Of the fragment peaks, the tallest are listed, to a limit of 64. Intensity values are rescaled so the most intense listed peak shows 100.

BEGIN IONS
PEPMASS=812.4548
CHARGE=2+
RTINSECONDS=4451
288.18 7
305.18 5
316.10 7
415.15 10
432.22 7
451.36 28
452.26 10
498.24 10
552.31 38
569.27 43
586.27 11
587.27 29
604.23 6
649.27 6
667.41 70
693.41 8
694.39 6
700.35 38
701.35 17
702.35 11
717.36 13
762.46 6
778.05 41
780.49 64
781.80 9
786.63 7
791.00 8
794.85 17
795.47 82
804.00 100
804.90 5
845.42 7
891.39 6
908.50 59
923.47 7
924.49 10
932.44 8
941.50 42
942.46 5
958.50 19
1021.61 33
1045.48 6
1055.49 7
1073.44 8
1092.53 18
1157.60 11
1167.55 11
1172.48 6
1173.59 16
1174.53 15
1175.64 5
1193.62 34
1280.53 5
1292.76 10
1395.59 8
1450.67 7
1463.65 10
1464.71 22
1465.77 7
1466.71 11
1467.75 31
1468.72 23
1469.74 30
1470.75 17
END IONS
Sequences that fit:
* [TMTpro]-FQLTEGGELVAR: strong, 90%
Formula: C66[13C]7H119N17[15N]2O22
Mass error: -0.1 ppm
Explained intensity: 11%
Bond coverage: 4 of 11
Source protein: Ribosome maturation factor RimP (rimP, A0A291QH75)
Explained peaks: y5 = 587.27, y11 = 1172.48, b3 = 693.41, b5 = 923.47, y5-H2O = 569.27, a2 = 552.31

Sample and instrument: The sample is from Streptomyces formicae. Cleaved with trypsin. The instrument in this experiment was Orbitrap Eclipse; ions were fragmented by CID. Fragment masses are of low resolution, good to about 0.5 m/z.